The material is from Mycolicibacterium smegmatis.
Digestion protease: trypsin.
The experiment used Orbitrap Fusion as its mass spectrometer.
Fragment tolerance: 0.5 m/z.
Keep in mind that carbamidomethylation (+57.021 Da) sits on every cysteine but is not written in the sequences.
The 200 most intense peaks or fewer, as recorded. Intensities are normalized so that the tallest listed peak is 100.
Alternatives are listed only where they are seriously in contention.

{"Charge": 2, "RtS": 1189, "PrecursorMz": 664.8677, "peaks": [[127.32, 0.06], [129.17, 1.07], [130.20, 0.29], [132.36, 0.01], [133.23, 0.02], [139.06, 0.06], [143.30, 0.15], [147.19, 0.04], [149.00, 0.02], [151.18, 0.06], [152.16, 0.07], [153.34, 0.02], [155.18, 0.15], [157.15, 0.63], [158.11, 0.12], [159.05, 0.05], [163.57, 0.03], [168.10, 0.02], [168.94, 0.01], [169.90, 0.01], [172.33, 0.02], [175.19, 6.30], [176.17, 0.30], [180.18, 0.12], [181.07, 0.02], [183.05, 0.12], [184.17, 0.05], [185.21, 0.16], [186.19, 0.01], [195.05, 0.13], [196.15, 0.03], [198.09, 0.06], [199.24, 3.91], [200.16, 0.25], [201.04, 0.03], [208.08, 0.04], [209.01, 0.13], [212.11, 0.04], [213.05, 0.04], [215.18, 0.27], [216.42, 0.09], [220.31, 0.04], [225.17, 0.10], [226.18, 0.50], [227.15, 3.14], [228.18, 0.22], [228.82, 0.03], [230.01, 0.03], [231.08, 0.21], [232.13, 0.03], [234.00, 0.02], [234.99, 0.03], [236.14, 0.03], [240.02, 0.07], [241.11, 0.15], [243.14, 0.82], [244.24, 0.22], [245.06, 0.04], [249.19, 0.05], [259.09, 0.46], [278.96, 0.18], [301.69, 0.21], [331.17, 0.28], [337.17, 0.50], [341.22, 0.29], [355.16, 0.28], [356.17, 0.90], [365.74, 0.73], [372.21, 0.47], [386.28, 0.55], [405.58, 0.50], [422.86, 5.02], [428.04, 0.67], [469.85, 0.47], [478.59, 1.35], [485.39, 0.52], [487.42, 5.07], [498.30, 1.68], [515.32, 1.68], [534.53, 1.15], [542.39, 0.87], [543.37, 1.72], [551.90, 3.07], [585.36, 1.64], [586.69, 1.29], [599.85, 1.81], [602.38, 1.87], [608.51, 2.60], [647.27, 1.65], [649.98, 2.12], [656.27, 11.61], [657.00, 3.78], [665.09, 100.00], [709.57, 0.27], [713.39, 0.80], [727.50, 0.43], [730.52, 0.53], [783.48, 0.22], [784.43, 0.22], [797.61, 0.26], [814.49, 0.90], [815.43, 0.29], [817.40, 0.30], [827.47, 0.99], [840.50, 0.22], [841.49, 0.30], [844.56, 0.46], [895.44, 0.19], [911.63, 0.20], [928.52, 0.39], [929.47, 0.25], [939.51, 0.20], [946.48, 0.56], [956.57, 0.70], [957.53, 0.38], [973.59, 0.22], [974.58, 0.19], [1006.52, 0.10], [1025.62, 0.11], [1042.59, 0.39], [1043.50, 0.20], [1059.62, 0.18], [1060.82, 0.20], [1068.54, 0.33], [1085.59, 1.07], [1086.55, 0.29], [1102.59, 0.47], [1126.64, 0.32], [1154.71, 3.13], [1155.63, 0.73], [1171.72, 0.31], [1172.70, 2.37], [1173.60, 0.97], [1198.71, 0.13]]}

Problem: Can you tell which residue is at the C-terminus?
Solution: R, arginine.

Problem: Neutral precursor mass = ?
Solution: Subtract 1.00728 from the m/z and multiply the result by 2: 1327.721 Da.

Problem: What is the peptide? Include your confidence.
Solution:
1. LLEENKSPSRR	99%

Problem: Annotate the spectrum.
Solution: prec-H2O^2 656.27; y1 175.19; y8^2 487.42; y7^2 422.86; a2 199.24; b2 227.15; b10 1154.71; y9^2 551.90; y10^2 608.51; y5 602.38; y4 515.32; y4-NH3 498.30; y5-NH3 585.36; y9-NH3 1085.59; y7-NH3 827.47; b3 356.17; b7 814.49; y6-NH3 713.39; y6^2 365.74; b10+i 1155.63; y8-NH3 956.57; y1-H2O 157.15; y6 730.52; b4 485.39; y9 1102.59; y7 844.56; b6 727.50; y8-NH3+i 957.53; a10 1126.64; b7+i 815.43; y9-NH3+i 1086.55; y2 331.17

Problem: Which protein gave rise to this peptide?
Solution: Isocitrate dehydrogenase [NADP] (MSMEG_1654, A0QSZ3), residues 643 to 653.

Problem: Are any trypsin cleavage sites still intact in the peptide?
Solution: Yes: after K6 and R10 (2 in all).

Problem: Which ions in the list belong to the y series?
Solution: y1, y2, y4, y5, y6, y7, y8, y9 and y10.